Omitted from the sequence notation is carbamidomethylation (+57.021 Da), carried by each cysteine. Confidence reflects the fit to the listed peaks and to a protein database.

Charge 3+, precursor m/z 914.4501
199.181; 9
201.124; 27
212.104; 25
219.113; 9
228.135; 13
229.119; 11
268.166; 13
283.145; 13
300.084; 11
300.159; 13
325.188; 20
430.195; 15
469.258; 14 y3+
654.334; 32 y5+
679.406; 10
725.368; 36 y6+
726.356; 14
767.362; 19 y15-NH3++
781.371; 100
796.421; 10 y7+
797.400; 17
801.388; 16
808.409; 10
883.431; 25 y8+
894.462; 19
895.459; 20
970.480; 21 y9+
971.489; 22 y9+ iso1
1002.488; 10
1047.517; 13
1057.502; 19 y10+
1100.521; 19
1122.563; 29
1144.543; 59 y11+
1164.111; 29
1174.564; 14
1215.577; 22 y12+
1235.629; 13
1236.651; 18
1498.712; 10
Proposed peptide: QAAFQSLGQFISTFASSSSAAGQFFR
Match probability: 0.90
Not ruled out: none found
Modified residues: none
Molecular formula: C124H181N33O38
Calculated mass: 2740.3245 Da
Precursor error: +1.4 ppm
Bond coverage: 9 of 25
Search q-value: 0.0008
Source protein: Serine/threonine-protein phosphatase 4 regulatory subunit 1 (ppp4r1, Q7ZUL5)
Location: 291-316
Species: Danio rerio
Measured neutral mass: 2740.328 Da
Order not fixed by the main ion series: Q1-F14, G22-Q23, F24-R26

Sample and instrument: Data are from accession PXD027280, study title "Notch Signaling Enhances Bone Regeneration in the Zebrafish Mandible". In terms of species, the sample is from Danio rerio. Experimental condition: material: regenerating mandible tissue. The sample was digested using trypsin. MS instrument: Q Exactive HF. Fragment peaks have been charge-reduced to 1+ wherever their charge could be determined.